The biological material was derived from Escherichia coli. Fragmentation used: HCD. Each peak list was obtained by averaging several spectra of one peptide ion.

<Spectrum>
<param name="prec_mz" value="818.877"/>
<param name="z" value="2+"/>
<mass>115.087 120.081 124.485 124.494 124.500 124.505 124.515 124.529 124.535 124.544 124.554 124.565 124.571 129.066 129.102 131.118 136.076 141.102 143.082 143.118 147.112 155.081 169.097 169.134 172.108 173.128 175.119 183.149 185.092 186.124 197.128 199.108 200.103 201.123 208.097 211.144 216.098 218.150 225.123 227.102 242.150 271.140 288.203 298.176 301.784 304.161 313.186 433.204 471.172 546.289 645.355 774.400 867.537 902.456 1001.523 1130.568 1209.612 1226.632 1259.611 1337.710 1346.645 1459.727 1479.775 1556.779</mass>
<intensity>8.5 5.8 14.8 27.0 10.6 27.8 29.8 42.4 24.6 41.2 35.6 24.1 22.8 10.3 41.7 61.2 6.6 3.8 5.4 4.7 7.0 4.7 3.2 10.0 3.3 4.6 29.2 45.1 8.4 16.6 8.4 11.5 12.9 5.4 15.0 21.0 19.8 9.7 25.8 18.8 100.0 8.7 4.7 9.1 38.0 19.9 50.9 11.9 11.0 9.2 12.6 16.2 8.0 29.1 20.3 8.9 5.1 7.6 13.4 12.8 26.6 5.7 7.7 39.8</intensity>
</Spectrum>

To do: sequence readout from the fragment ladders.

Precursor m/z 818.877, charge 2+, neutral mass 1635.739 Da.

y-ion ladder, read starting at the C-terminus, from H2O plus a proton (19.018):
y1 175.119: +156.101 = R
y2 304.161: +129.042 = E
y3 433.204: +129.043 = E
y4 546.289: +113.085 = L/I
y5 645.355: +99.066 = V
y6 774.400: +129.045 = E
y7 902.456: +128.056 = Q
y8 1001.523: +99.067 = V
y9 1130.568: +129.045 = E
y10 1259.611: +129.043 = E
Intact peptide (MH+) less the final y ion: 377.14 = an unread stretch

The steps fix [377.14 Da]EEVQEVLEER, where a mass stands for residues that they leave open. Mass does not tell L from I, so L stands for either.

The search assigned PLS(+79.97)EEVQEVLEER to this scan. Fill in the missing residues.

PLS(+79.97) accounts for the 377.14 gap (calc. 377.135).
Whole peptide: calculated 1635.739 Da, measured 1635.739.

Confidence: confident
Assignments: 175.119 [y1] | 183.149 [a2] | 211.144 [b2] | 304.161 [y2] | 433.204 [y3] | 546.289 [y4] | 645.355 [y5] | 774.400 [y6] | 902.456 [y7] | 1001.523 [y8] | 1130.568 [y9] | 1259.611 [y10]